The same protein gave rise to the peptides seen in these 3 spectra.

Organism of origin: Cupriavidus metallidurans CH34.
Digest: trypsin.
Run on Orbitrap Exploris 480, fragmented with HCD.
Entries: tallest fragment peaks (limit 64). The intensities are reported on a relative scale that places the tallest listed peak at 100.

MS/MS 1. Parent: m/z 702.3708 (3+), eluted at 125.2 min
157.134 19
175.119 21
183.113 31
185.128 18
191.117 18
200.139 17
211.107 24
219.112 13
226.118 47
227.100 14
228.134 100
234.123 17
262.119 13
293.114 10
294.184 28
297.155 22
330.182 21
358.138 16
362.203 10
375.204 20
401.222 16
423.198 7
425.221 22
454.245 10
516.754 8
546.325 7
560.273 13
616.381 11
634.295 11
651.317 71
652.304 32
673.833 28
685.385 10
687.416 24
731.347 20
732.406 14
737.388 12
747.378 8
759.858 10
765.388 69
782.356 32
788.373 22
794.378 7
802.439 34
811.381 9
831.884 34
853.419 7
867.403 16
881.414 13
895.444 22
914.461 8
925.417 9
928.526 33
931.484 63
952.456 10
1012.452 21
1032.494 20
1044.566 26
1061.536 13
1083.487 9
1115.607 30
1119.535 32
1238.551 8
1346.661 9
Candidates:
#1 GVHEGTALPQAIEDATNLLR 0.99
Explained peaks:
m/z 175.119: y1
m/z 616.381: y5
m/z 687.416: y6
m/z 802.439: y7
m/z 931.484: y8
m/z 1044.566: y9
m/z 1115.607: y10
m/z 423.198: b4
m/z 652.304: b7
m/z 765.388: b8
m/z 1061.536: b11
m/z 914.461: y8-NH3
m/z 634.295: b7-H2O
m/z 747.378: b8-H2O
m/z 297.155: internal PQA

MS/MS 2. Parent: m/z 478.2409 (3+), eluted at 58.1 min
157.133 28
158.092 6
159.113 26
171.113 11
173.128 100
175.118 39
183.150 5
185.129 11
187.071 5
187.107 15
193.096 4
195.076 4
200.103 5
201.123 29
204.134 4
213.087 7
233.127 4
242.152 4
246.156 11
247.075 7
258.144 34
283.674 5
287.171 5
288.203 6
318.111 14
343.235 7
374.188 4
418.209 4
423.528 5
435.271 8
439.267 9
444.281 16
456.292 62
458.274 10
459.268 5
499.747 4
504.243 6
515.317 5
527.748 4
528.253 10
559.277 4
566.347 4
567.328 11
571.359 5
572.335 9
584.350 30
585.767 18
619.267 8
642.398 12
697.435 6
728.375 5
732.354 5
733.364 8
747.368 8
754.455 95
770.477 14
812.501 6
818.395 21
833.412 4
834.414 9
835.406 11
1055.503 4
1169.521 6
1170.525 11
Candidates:
#1 ALMDAIAKDEEAR 0.99
Explained peaks:
m/z 175.118: y1
m/z 246.156: y2
m/z 504.243: y4
m/z 619.267: y5
m/z 747.368: y6
m/z 374.188: y6 2+
m/z 818.395: y7
m/z 559.277: y10 2+
m/z 185.129: b2
m/z 158.092: y1-NH3
m/z 1170.525: b11-NH3
m/z 585.767: b11-NH3 2+
m/z 157.133: a2
m/z 318.111: internal MDA
Probably mixed in: SLGLQPIAR/2 at m/z 477.79, with b2 201.123, b3 258.144, y4 456.292, y5 584.350, y6 697.435, y7 754.455

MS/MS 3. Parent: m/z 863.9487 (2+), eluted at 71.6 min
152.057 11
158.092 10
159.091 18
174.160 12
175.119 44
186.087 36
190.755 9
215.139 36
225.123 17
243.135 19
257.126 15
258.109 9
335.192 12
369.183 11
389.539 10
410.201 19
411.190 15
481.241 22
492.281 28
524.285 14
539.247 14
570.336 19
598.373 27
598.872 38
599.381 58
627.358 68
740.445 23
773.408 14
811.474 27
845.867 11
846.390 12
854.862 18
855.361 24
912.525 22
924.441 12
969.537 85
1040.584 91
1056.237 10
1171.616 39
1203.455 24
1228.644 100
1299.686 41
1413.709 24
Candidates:
#1 ELANAGMAGTAIGPQAVR 0.99
Explained peaks:
m/z 175.119: y1
m/z 570.336: y5
m/z 627.358: y6
m/z 740.445: y7
m/z 811.474: y8
m/z 912.525: y9
m/z 969.537: y10
m/z 1040.584: y11
m/z 1171.616: y12
m/z 1228.644: y13
m/z 1299.686: y14
m/z 1413.709: y15
m/z 243.135: b2
m/z 158.092: y1-NH3
m/z 225.123: b2-H2O
m/z 410.201: b4-H2O
m/z 411.190: b4-NH3
m/z 481.241: b5-H2O
m/z 539.247: b6-NH3
m/z 215.139: a2
m/z 186.087: internal AN
m/z 257.126: internal ANA

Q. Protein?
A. tRNA and rRNA cytosine-C5-methylase (Sun protein) (sun, Q1LHE2).

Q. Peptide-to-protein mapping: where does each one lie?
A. GVHEGTALPQAIEDATNLLR (21-40), ALMDAIAKDEEAR (149-161), ELANAGMAGTAIGPQAVR (210-227).

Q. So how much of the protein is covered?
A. The peptides cover 51 of the 457 residues, i.e. 11%.